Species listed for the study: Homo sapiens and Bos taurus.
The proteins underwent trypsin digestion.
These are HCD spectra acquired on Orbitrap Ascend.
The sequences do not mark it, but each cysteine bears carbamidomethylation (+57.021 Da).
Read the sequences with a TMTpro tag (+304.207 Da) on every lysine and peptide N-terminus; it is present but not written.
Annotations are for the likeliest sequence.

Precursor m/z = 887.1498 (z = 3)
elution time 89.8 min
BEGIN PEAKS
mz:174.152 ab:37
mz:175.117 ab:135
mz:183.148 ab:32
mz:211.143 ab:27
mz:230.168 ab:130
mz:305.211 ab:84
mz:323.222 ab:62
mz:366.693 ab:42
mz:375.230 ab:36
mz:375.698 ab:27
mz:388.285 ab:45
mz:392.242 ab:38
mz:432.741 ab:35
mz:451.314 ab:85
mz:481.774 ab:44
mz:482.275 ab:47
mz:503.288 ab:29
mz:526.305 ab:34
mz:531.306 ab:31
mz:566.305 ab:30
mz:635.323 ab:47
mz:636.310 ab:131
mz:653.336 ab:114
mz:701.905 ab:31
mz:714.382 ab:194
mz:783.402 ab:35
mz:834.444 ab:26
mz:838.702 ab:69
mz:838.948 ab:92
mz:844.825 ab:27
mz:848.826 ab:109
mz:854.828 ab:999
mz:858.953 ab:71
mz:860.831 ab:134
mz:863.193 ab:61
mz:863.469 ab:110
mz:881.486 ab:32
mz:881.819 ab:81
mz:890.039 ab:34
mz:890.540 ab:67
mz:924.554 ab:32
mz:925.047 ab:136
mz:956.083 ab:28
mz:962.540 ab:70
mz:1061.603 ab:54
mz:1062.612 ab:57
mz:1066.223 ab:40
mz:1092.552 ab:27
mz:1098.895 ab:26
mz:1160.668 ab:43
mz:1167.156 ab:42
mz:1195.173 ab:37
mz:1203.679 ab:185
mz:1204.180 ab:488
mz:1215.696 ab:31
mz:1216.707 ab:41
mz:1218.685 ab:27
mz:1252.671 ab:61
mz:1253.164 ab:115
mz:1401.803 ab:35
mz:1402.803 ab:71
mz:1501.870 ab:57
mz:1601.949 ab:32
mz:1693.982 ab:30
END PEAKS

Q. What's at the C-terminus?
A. Arginine, i.e. R.

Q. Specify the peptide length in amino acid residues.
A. 19 amino acid residues.

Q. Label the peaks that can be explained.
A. 175.12: y1 +R, 375.23: y3 +SL, 503.29: y4 +Q, 714.38: y6 +PN, 392.24: b1 +S, 566.31: b3 +SS, 653.34: b4 +S, 863.47: b6 +PL, 962.54: b7 +V, 1061.60: b8 +V, 1160.67: b9 +V, 890.04: b12++ +SVK, 783.40: y7-H3PO4, 1215.70: y8-H3PO4, 1401.80: y10-H3PO4, 635.32: b4-H2O, 924.55: b13-H3PO4++, 305.21: whole tag, 890.54: b12++ 13C, 1062.61: b8 13C, 1216.71: y8-H3PO4 13C

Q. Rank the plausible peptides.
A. SSSSPLVVVSVKS(ph)PNQSLR (99%)

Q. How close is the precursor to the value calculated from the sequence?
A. The m/z should be 887.1607 in theory, so the error is -12.3 ppm.